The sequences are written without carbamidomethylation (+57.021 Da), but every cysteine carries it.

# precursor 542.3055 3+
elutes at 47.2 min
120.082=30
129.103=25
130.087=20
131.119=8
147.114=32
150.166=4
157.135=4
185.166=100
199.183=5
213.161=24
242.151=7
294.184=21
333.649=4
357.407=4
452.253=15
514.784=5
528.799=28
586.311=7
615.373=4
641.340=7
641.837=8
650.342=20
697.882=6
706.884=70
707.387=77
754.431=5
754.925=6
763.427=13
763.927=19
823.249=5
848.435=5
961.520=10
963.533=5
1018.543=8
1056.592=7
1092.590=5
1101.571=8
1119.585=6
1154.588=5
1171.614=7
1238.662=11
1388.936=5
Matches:
1. VILQDSRTFIGTFK [secure, 99%]
Formula: C75H121N19O21
Intensity explained: 82%
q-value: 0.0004
Organism: Trichoplusia ni
Precursor neutral mass: 1623.895 Da
Residues the ladder does not order: S6-I10, G11-T12
Fragment matches: 147.114 -> y1, 294.184 -> y2, 452.253 -> y4, 1056.592 -> y9, 528.799 -> y9 2+, 1171.614 -> y10, 586.311 -> y10 2+, 650.342 -> y11 2+, 706.884 -> y12 2+, 763.427 -> y13 2+, 213.161 -> b2, 129.103 -> y1-H2O, 130.087 -> y1-NH3, 1154.588 -> y10-NH3, 641.340 -> y11-H2O 2+, 697.882 -> y12-H2O 2+, 185.166 -> a2, 242.151 -> internal-LQ, 120.082 -> F immonium, 641.837 -> y11-H2O 2+ 13C, 707.387 -> y12 2+ 13C, 763.927 -> y13 2+ 13C

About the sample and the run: The sample was prepared from Trichoplusia ni. The proteins were cleaved with trypsin. The peptide ions were fragmented by HCD; the mass spectrometer was Orbitrap Exploris 480.